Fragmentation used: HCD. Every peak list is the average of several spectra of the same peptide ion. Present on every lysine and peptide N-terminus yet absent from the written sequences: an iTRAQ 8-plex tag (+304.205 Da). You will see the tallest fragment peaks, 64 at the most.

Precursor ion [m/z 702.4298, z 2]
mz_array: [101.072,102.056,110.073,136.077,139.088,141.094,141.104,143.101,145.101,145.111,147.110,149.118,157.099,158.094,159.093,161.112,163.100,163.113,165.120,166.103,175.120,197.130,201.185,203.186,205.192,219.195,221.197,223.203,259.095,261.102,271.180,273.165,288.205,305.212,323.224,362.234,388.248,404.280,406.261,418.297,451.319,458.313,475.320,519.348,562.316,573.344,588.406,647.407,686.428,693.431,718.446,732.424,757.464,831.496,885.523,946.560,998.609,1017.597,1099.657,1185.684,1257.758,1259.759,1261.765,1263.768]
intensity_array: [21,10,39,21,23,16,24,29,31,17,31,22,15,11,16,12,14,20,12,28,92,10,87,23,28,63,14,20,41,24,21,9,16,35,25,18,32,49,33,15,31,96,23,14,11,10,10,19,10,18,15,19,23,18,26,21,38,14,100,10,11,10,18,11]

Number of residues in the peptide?
The peptide has 10 residues.

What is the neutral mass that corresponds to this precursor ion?
1402.845 Da, from (m/z − 1.00728) × 2.

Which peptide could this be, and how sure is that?
TLQALDAVIR
ID confidence: 99%

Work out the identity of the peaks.
immonium Q at 101.072; y1-NH3+ at 158.094; y1+ at 175.120; y2-NH3+ at 271.180; y2+ at 288.205; cleaved tag at 305.212; b1+ at 406.261; y4+ at 458.313; b2+ at 519.348; y5+ at 573.344; b3+ at 647.407; y6+ at 686.428; p-H2O++ at 693.431; b4+ at 718.446; y7+ at 757.464; y8+ at 885.523; b6+ at 946.560; y9+ at 998.609; b7+ at 1017.597

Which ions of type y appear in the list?
y1, y2, y4, y5, y6, y7, y8 and y9.